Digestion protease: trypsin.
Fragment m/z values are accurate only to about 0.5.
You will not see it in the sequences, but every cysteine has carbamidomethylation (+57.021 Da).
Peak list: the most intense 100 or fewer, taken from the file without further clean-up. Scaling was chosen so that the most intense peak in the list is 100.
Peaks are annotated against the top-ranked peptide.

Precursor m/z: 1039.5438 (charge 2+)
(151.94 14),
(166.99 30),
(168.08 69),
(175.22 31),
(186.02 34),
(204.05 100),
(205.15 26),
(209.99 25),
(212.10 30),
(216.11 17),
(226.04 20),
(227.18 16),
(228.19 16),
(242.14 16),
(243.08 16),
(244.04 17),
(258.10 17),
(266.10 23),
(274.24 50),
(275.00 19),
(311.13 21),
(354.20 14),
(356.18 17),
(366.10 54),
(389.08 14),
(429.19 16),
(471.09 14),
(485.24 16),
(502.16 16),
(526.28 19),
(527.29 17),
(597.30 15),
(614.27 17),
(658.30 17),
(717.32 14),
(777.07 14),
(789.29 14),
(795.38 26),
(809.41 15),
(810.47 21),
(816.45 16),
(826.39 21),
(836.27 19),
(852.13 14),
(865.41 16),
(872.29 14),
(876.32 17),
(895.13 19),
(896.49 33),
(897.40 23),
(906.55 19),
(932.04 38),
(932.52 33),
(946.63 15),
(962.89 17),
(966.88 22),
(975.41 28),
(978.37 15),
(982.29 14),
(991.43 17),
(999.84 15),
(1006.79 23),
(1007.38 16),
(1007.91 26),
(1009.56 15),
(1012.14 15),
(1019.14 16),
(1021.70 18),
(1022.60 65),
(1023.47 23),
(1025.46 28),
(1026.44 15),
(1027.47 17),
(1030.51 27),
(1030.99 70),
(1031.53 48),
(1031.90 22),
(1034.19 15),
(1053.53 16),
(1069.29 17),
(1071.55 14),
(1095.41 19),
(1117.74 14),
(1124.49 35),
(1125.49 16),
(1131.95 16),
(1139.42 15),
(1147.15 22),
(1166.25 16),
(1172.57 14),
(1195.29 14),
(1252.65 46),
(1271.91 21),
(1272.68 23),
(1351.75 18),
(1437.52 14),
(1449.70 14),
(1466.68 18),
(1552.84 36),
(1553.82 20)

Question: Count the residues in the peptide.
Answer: 20 amino acid residues.

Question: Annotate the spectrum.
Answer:
175.22: y1 +R
795.38: y7
896.49: y8 +T
1025.46: y9 +E
1124.49: y10 +V
1252.65: y11 +K
1351.75: y12 +V
1552.84: y14 +SN
777.07: y14++
932.04: y17++ +PNV
216.11: b3 +GAS
526.28: b6 +PNV
826.39: b9 +SNV
1053.53: b11 +KV
228.19: y2-H2O
809.41: b9-NH3
1030.99: precursor-H2O++
1031.53: precursor-NH3++
897.40: y8 isotope
1026.44: y9 isotope
1125.49: y10 isotope
1553.82: y14 isotope

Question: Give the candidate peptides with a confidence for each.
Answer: GASPNVSNVKVETPLHMAAR [firm, 99%]

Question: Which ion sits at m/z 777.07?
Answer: Identity of m/z 777.07: y14++ - the last 14 residues (SNVKVETPLHMAAR), charge 2+.

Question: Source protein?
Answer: Ankyrin-1 (ANK1, P16157), residues 427 to 446.

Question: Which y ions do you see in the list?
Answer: y1, y7, y8, y9, y10, y11, y12, y14 and y17.

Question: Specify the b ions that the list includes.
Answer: b3, b6, b9 and b11.